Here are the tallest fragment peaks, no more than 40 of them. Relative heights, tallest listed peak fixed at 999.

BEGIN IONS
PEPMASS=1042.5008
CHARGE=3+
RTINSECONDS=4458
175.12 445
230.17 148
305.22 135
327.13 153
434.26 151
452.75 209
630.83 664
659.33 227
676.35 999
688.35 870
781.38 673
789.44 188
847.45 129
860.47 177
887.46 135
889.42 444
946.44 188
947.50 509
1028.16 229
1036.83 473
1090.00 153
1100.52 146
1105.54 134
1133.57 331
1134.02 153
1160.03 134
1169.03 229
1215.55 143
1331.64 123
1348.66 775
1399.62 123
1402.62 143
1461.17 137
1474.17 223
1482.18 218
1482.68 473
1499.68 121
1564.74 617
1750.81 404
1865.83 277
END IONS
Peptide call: [TMTpro]-ENAERLQDDADTDNTGESALPTMTAR 0.99
Monoisotopic mass: 3124.4540 Da | Matched intensity: 78% | Bond coverage: 13 of 25 | Organism: Mus musculus
Matched peaks: 175.12 y1 | 305.22 cleaved tag | 434.26 b1 | 452.75 b5^2+ | 630.83 b8^2+ | 659.33 y6-NH3 | 676.35 y6 | 688.35 b9^2+ | 781.38 b11^2+ | 789.44 y7 | 860.47 y8 | 887.46 b5-NH3 | 889.42 b13^2+ | 946.44 b14^2+ | 947.50 y9 | 1036.83 p-NH3^3+ | 1090.00 b17^2+ | 1133.57 y11 | 1160.03 b19-H2O^2+ | 1169.03 b19^2+ | 1331.64 y13-NH3 | 1348.66 y13 | 1564.74 y15 | 1750.81 y17 | 1865.83 y18

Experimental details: Source organism: Mus musculus. Sample conditions: run type: fraction series; material: neocortex; fraction: basic pH fraction 20. Digestion: trypsin. Instrument = Orbitrap Exploris 480; fragmentation = HCD.